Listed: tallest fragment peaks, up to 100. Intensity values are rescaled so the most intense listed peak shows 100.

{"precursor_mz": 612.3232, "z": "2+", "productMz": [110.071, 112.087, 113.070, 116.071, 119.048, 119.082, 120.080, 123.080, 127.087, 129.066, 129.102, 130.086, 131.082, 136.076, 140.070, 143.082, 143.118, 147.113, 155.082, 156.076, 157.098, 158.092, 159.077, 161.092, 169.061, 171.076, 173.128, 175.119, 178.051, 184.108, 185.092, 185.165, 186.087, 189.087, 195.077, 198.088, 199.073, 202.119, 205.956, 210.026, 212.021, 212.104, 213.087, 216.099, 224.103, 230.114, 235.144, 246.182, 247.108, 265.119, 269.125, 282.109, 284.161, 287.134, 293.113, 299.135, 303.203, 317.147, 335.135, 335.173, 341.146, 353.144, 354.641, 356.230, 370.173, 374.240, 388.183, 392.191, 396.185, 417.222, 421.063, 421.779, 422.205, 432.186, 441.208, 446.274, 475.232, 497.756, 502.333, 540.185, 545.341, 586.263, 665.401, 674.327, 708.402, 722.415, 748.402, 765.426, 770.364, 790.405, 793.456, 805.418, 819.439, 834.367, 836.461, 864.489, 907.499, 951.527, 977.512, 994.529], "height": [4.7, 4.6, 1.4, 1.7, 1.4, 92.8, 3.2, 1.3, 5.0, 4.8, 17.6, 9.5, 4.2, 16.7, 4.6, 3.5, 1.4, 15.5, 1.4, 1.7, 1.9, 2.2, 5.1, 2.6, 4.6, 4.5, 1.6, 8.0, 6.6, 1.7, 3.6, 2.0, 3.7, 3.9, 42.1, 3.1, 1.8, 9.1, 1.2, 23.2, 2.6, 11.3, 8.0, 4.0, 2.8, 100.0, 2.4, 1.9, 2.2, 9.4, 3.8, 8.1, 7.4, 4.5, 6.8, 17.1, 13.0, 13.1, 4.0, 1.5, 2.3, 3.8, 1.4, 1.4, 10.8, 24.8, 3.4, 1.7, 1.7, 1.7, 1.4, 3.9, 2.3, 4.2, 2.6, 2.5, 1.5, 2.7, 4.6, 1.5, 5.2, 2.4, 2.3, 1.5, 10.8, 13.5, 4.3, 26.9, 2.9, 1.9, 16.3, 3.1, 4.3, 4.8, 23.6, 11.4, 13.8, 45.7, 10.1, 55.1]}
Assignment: TQSAAGYK(carb)AGVK
Confidence: probable
Chemical formula: C52H86N16O18
Calculated mass: 1222.6306 Da
Error: +1.0 ppm
Intensity explained: 52%
Bonds covered: 10 of 11
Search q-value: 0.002
Taxon: Synechococcus elongatus
Precursor neutral mass: 1222.632 Da
Fragment assignments: 129.066 is internal AG, 129.102 is y1-H2O+, 130.086 is y1-NH3+, 131.082 is internal SA-CO, 136.076 is immonium Y, 143.082 is internal AA, 147.113 is y1+, 157.098 is internal GV, 159.077 is internal SA, 198.088 is internal QS-H2O, 202.119 is a2+, 212.104 is b2-H2O+, 213.087 is b2-NH3+, 216.099 is internal QS, 230.114 is b2+, 246.182 is y2+, 269.125 is internal QSA-H2O, 287.134 is internal QSA, 299.135 is b3-H2O+, 303.203 is y3+, 317.147 is b3+, 335.173 is internal YK(carb), 356.230 is y4-H2O+, 370.173 is b4-H2O+, 374.240 is y4+, 388.183 is b4+, 392.191 is internal GYK(carb), 441.208 is b5-H2O+, 545.341 is y5+, 708.402 is y6+, 748.402 is y7-NH3+, 765.426 is y7+, 819.439 is y8-NH3+, 836.461 is y8+, 907.499 is y9+, 977.512 is y10-NH3+, 994.529 is y10+

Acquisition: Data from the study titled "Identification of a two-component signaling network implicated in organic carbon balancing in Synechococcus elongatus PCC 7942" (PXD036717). Sample origin: Synechococcus elongatus PCC 7942 = FACHB-805. Sample conditions: strain: PCC 7942; material: cells; genotype: sucrose export strain (CscB-SPS); extract: streptavidin-enriched biotinylated proteins; comparison: RpaA-APEX2 bait versus parent strain without fusion. Enzymatic digestion was performed using trypsin. What were the spectra measured on? Q Exactive. Fragment m/z values are singly charged equivalents where a charge could be assigned, and as recorded otherwise.